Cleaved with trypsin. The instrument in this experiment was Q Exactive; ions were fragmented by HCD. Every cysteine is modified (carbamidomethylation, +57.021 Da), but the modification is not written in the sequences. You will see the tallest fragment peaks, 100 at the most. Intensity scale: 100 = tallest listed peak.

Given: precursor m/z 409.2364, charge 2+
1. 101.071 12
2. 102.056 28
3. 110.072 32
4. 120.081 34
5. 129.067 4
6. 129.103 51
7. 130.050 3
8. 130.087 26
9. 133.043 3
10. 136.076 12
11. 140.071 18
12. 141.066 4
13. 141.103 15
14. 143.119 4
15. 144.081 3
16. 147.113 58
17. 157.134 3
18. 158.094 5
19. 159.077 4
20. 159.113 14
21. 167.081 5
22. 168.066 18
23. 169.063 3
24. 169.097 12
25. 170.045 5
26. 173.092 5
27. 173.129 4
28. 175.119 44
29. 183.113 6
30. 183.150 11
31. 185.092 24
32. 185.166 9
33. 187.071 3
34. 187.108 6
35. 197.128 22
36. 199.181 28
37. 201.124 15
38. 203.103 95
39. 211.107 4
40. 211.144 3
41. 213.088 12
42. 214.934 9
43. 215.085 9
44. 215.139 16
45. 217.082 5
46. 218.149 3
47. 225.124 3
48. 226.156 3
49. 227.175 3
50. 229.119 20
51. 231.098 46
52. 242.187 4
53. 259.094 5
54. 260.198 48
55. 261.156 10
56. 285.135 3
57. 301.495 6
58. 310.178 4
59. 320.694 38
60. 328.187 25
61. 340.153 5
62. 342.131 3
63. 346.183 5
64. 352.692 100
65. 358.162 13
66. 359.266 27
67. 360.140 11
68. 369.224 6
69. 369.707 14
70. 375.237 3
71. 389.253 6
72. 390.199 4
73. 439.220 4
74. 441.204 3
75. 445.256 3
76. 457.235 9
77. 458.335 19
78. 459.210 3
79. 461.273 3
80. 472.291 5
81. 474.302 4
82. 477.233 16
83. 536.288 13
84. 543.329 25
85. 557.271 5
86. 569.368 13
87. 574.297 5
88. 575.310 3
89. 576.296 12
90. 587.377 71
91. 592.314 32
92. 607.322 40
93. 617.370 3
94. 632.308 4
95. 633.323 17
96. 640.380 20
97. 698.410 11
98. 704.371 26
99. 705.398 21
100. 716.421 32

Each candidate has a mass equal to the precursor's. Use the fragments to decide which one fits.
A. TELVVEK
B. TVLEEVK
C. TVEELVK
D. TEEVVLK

TEEVVLK (D).

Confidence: confident
Peak labels: 102.056 -> imm(E), 129.103 -> y1-H2O, 130.087 -> y1-NH3, 147.113 -> y1, 203.103 -> a2, 213.088 -> b2-H2O, 231.098 -> b2, 242.187 -> y2-H2O, 260.198 -> y2, 310.178 -> int(EVV-H2O), 328.187 -> int(EVV), 340.153 -> int(EEV-H2O), 342.131 -> b3-H2O, 358.162 -> int(EEV), 359.266 -> y3, 360.140 -> b3, 441.204 -> b4-H2O, 458.335 -> y4, 459.210 -> b4, 569.368 -> y5-H2O, 587.377 -> y5, 698.410 -> y6-H2O, 716.421 -> y6